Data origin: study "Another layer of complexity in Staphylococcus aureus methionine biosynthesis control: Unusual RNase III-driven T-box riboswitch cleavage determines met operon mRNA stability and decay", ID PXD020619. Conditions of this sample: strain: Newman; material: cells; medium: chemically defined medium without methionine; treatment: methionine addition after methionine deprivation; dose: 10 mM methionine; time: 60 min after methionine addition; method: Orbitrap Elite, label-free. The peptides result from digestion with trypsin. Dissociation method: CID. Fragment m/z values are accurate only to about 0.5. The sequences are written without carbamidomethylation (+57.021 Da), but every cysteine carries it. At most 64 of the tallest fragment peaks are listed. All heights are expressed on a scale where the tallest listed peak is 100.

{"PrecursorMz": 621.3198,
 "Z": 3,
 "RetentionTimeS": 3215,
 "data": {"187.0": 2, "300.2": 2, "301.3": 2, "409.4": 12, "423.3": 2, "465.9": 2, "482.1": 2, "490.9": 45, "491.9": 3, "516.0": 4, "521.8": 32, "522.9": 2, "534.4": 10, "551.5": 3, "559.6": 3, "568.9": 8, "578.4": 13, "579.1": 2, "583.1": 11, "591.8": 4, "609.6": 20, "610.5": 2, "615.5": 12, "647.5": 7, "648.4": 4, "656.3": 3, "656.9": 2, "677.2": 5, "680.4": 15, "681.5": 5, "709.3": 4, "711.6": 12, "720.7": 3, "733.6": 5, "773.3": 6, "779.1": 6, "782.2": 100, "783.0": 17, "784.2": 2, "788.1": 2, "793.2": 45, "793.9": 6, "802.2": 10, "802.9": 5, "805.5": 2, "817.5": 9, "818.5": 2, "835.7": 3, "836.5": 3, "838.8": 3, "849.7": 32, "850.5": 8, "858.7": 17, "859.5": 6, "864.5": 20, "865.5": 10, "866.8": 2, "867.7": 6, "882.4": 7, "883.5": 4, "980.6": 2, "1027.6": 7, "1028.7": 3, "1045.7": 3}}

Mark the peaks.
187.0 = b2, 300.2 = b3, 409.4 = y6++, 423.3 = y3, 490.9 = y7++, 521.8 = y12+++, 534.4 = y4-NH3, 551.5 = y4, 578.4 = y14+++, 583.1 = b10-H2O++, 591.8 = b10++, 615.5 = precursor-H2O+++, 680.4 = y5, 681.5 = y5 13C, 711.6 = b12-H2O++, 733.6 = y11++, 782.2 = y12++, 793.2 = b13-H2O++, 802.2 = b13++, 817.5 = y6, 818.5 = y6 13C, 838.8 = y13++, 849.7 = b14-H2O++, 858.7 = b14++, 864.5 = b8-H2O, 865.5 = b8-H2O 13C, 882.4 = b8, 883.5 = b8 13C, 980.6 = y7, 1027.6 = b9-H2O, 1028.7 = b9-H2O 13C, 1045.7 = b9

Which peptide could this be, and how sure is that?
EGLPLRSEYHEQYLK (secure)

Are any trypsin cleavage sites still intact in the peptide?
The peptide has 1, after R6.